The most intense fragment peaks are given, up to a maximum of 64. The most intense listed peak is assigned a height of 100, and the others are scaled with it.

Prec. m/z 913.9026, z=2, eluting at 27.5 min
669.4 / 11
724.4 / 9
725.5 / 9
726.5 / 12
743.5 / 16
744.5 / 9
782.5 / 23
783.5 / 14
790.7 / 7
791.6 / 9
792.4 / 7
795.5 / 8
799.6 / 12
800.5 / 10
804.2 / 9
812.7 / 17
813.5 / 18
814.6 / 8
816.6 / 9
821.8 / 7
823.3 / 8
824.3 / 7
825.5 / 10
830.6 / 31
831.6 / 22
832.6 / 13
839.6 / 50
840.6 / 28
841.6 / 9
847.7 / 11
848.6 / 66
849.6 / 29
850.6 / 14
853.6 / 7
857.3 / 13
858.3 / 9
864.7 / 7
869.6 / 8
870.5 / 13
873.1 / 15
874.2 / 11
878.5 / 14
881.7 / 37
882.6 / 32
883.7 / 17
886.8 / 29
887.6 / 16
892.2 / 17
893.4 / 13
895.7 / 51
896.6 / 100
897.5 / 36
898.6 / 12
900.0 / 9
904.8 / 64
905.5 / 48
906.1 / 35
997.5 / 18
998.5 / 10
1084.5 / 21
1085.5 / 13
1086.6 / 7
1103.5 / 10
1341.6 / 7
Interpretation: NGGLGSSGLSN[Deamidated]GTGSTM[Oxidation]EAL (high, 90%)
Formula: C71H119N21O33S | Mass error: -5.1 ppm | Share of listed intensity explained: 20% | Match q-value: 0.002 | Species: Homo sapiens | Observed mass: 1825.791 Da | Order taken from the database: N1-S6, S7-L9, N11-G12, G14-L20
Annotated peaks:
m/z 904.8: precursor-H2O++
m/z 830.6: b10
m/z 831.6: b10 M+1
m/z 1084.5: y11
m/z 997.5: y10
m/z 743.5: b9
m/z 726.5: b9-NH3
m/z 998.5: y10 M+1
m/z 825.5: y8
m/z 1103.5: b13
m/z 725.5: b9-H2O
m/z 724.4: y7
m/z 744.5: b9 M+1
m/z 1341.6: y14

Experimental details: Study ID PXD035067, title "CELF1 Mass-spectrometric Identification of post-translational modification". The sample originates from Homo sapiens. GFP-trap immunoprecipitation of GFP-CELF1, SDS-PAGE gel excision (50-120 kDa), trypsin or chymotrypsin digestion; nano-LC C18 45 min gradient, Orbitrap Fusion Lumos DDA top 30, CID ion trap MS/MS; Mascot search with phospho and GlyGly modifications. Conditions of this sample: strain: MCF-10A; material: cells, GFP-CELF1 immunoprecipitate gel band; genotype: overexpression of GFP-tagged wild-type CELF1; extract: chymotrypsin digest. Enzyme: chymotrypsin. Setup: Orbitrap Fusion Lumos, CID. Fragment m/z values are accurate only to about 0.5.